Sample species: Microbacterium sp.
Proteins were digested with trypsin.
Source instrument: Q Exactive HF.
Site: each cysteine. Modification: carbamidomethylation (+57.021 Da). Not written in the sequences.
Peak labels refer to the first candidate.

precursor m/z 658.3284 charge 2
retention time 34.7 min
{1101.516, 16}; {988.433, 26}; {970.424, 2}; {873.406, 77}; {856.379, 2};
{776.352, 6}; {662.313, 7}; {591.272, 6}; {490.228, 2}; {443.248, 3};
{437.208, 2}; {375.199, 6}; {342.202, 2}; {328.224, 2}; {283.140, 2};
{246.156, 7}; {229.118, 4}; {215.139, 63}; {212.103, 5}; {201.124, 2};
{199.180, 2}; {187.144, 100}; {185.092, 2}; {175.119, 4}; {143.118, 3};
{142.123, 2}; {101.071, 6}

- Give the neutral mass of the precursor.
  1314.642 Da = 2 × (m/z − 1.00728).

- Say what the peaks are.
  y1+ (175.119); y2+ (246.156); y3+ (375.199); y4+ (490.228); y5+ (591.272); y6+ (662.313); y7+ (776.352); y8+ (873.406); y8++ (437.208); y9+ (988.433); y10+ (1101.516); b2+ (215.139); b3+ (328.224); b4+ (443.248); y8-NH3+ (856.379); y9-H2O+ (970.424); a2+ (187.144); int ID-CO (201.124); int PN (212.103); int ID (229.118); int PNA (283.140); int LID (342.202)

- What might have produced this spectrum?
  TLIDPNATDEAR
Chance of being right: 0.99
Alternative assignments: n/a

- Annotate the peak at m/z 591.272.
  m/z 591.272 = y5+; the last 5 residues (TDEAR), charge 1+.

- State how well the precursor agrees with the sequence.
  Theoretical m/z = 658.3281, thus error = +0.5 ppm.

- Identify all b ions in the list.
  b2, b3 and b4.

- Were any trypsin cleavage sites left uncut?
  Missed sites: 0.